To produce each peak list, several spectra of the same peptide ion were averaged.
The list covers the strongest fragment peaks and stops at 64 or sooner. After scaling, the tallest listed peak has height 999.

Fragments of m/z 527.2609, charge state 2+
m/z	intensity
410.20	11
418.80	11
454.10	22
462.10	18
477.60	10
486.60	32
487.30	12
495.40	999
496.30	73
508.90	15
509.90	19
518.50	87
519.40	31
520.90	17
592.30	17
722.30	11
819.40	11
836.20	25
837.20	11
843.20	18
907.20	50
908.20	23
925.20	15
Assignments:
m/z 454.10: b8^2
m/z 495.40: y4
m/z 496.30: y4 13C
m/z 518.50: parent-H2O^2
m/z 836.20: b7
m/z 837.20: b7 13C
m/z 907.20: b8
m/z 908.20: b8 13C
Candidate: SM[+15.9949]ARPYNAK
Est. probability: 99%
Chemical formula: C44H72N14O14S
Intensity explained: 84%
Backbone bonds with an ion: 3 of 8
Protein match: Universal stress protein A (uspA, P0AED0)
Protein positions: 25-33
Organism: Escherichia coli

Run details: The sample originates from Escherichia coli. Fragmentation type: CID. Fragment tolerance: 0.5 m/z.